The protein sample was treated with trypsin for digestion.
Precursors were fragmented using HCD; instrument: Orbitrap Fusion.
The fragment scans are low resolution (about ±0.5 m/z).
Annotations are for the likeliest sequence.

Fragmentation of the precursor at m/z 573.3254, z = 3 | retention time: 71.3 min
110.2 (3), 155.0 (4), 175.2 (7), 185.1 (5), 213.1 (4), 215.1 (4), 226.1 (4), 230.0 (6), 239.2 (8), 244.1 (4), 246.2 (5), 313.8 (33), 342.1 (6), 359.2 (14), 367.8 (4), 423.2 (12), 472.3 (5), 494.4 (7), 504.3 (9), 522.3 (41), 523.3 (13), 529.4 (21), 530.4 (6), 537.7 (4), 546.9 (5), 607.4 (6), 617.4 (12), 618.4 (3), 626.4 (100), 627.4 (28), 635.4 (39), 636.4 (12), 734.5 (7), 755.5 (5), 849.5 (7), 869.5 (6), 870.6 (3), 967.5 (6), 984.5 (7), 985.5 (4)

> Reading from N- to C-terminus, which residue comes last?
It is arginine (R).

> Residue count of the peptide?
A total of 16 residues.

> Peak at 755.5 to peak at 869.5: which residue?
For a gap of 114.0, the match is asparagine (N), with residue mass 114.0.

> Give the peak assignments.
[(175.2, "y1"), (246.2, "y2"), (359.2, "y3"), (472.3, "y4"), (529.4, "y5"), (626.4, "y6"), (313.8, "y6^2"), (755.5, "y7"), (869.5, "y8"), (984.5, "y9"), (239.2, "b2"), (423.2, "b4"), (522.3, "b5"), (635.4, "b6"), (734.5, "b7"), (367.8, "b7^2"), (849.5, "b8"), (546.9, "b10^2"), (342.1, "y3-NH3"), (967.5, "y9-NH3"), (504.3, "b5-H2O"), (617.4, "b6-H2O"), (494.4, "a5"), (607.4, "a6"), (523.3, "b5 iso1"), (530.4, "y5 iso1"), (618.4, "b6-H2O iso1"), (627.4, "y6 iso1"), (636.4, "b6 iso1"), (870.6, "y8 iso1"), (985.5, "y9 iso1")]

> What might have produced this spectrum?
HTLAVIVDNEPGILAR
Assignment confidence: 0.99

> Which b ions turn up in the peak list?
b2, b4, b5, b6, b7, b8 and b10.

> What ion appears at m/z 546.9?
The signal at m/z 546.9 is annotated b10^2: the first 10 residues (HTLAVIVDNE), charge 2+.

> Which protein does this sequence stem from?
Acetolactate synthase small subunit (ilvN, A0A147JAQ8, Sphingomonas sanguinis), residues 11 to 26; number of other genes with the same peptide: 4.